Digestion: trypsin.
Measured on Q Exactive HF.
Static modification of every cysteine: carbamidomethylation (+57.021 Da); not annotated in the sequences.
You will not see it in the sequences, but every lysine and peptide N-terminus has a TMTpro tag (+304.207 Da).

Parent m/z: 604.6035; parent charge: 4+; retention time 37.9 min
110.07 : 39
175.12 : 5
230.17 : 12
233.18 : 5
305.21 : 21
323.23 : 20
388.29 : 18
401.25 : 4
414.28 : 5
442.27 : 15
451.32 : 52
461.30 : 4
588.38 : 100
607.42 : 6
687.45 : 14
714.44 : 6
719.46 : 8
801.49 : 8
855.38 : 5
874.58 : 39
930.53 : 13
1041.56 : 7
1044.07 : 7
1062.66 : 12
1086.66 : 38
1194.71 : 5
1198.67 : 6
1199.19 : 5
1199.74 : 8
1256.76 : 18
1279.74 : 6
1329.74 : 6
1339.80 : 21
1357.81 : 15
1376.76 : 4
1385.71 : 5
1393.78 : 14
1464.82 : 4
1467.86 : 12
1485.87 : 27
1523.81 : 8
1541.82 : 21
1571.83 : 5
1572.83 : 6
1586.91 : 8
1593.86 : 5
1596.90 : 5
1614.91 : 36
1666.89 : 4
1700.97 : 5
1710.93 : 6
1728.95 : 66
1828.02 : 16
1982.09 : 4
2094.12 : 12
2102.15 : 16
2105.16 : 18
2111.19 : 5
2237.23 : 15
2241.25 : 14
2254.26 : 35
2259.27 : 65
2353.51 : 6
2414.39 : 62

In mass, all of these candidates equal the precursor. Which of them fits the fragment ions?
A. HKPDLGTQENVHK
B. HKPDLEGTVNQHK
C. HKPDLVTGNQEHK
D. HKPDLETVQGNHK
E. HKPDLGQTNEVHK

Choice A (HKPDLGTQENVHK).

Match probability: 0.99
Peaks accounted for:
* 451.32 = y1
* 588.38 = y2
* 687.45 = y3
* 801.49 = y4
* 401.25 = y4++
* 930.53 = y5
* 1329.74 = y9
* 1541.82 = y11
* 442.27 = b1
* 874.58 = b2
* 1086.66 = b4
* 1199.74 = b5
* 1256.76 = b6
* 1357.81 = b7
* 1485.87 = b8
* 1614.91 = b9
* 1728.95 = b10
* 1828.02 = b11
* 1041.56 = y6-NH3
* 1523.81 = y11-H2O
* 1339.80 = b7-H2O
* 1467.86 = b8-H2O
* 1596.90 = b9-H2O
* 1710.93 = b10-H2O
* 414.28 = a1
* 1586.91 = a9
* 1700.97 = a10
* 110.07 = imm H
* 305.21 = whole tag